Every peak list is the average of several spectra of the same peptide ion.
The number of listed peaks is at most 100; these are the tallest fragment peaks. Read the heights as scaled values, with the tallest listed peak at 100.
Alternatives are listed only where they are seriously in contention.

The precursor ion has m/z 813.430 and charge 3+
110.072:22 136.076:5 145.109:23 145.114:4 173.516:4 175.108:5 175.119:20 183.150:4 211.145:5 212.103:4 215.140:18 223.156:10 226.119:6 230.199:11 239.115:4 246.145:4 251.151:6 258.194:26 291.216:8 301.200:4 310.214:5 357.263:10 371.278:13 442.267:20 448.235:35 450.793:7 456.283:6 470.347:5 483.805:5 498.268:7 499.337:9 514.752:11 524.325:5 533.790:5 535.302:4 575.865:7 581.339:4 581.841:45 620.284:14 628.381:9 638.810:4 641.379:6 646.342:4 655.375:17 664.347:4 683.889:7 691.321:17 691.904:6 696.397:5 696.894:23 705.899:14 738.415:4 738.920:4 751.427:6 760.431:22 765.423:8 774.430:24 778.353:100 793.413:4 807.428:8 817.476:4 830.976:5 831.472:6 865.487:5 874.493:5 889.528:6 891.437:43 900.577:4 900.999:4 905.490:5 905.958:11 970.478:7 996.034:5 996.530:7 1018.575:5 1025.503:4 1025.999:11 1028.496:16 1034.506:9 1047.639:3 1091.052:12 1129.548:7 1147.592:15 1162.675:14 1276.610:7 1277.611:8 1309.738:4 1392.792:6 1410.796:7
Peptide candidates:
* [+144.1021]-LIQEK[+144.1021]FDFTHISAGDC[+57.0215]LR (near certain)
PTMs: an iTRAQ 4-plex tag on the N-terminus, an iTRAQ 4-plex tag on K5 and carbamidomethylation on C16
Chemical formula: C103[13C]6H172N28[15N]2O31S
Calculated monoisotopic mass: 2437.2668 Da
Bond coverage: 15 of 17
Residues the ladder does not order: G14-D15, C16-L17
Peaks accounted for: {"110.07": "H immonium", "145.11": "whole tag", "175.12": "y1", "223.16": "internal HI-CO", "230.20": "a1", "239.12": "internal TH", "251.15": "internal HI", "258.19": "b1", "371.28": "b2", "448.24": "y3", "450.79": "b5(2+)", "499.34": "b3", "514.75": "y9(2+)", "524.33": "b6(2+)", "535.30": "internal K[+144.1021]FD", "581.84": "b7(2+)", "620.28": "y5", "628.38": "b4", "638.81": "y11(2+)", "655.38": "b8(2+)", "664.35": "internal EK[+144.1021]FD", "691.32": "y6", "696.89": "b9-H2O(2+)", "705.90": "b9(2+)", "765.42": "b10-H2O(2+)", "774.43": "b10(2+)", "778.35": "y7", "807.43": "p-H2O(3+)", "830.98": "b11(2+)", "831.47": "b11(2+) iso1", "865.49": "b12-H2O(2+)", "874.49": "b12(2+)", "891.44": "y8", "900.58": "b5", "901.00": "b13-H2O(2+)", "905.96": "y14(2+)", "970.48": "y15(2+)", "996.03": "b15(2+)", "996.53": "b15(2+) iso1", "1025.50": "y16-H2O(2+)", "1026.00": "y16-NH3(2+)", "1028.50": "y9", "1034.51": "y16(2+)", "1047.64": "b6", "1091.05": "y17(2+)", "1129.55": "y10", "1162.68": "b7", "1276.61": "y11", "1277.61": "y11 iso1", "1309.74": "b8", "1392.79": "b9-H2O", "1410.80": "b9"}

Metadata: Organism of origin: Plasmodium falciparum. Which fragmentation method? HCD.